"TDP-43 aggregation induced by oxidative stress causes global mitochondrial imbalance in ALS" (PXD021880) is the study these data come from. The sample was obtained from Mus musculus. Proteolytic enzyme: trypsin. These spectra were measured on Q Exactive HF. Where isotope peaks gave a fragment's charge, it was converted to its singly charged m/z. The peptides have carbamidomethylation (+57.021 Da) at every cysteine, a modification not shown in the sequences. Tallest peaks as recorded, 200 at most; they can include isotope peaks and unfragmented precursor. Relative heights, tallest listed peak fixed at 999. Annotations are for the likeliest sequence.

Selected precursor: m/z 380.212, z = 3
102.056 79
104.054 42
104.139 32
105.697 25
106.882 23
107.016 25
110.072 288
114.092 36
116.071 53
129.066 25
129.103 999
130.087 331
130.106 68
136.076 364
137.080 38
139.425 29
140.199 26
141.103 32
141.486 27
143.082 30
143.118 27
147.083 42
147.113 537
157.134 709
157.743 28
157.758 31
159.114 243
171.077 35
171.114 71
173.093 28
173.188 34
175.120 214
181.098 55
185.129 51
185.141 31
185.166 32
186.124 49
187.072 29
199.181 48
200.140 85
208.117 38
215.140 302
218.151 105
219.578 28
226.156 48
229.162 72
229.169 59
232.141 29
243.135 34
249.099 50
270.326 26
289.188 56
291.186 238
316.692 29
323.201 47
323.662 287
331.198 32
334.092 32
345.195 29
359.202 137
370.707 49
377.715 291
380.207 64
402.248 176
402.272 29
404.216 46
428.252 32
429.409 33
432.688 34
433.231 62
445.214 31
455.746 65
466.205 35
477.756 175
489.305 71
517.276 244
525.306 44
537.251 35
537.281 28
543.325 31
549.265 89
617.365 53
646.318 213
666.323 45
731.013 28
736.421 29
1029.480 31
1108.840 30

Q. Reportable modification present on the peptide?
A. No reportable modification.

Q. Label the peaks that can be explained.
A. 102.06 = E immonium, 110.07 = H immonium, 129.10 = y1-H2O, 130.09 = y1-NH3, 130.11 = y1-H2O isotope, 147.11 = y1, 157.13 = a2, 185.13 = b2, 200.14 = y2-H2O, 218.15 = y2, 289.19 = y3, 377.72 = y7^2+, 402.27 = y4, 433.23 = y8-H2O^2+, 466.21 = internal AEHQ, 477.76 = y9^2+, 489.31 = y5, 617.37 = y6

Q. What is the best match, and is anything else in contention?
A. AIAEHQSLAAK
Confidence in the match: 0.99

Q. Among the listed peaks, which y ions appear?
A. y1, y2, y3, y4, y5, y6, y7 and y9.

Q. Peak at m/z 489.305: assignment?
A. For m/z 489.305, the assignment is y5: the last 5 residues (SLAAK), charge 1+.

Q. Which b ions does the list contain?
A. b2.

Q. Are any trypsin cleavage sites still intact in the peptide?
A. No.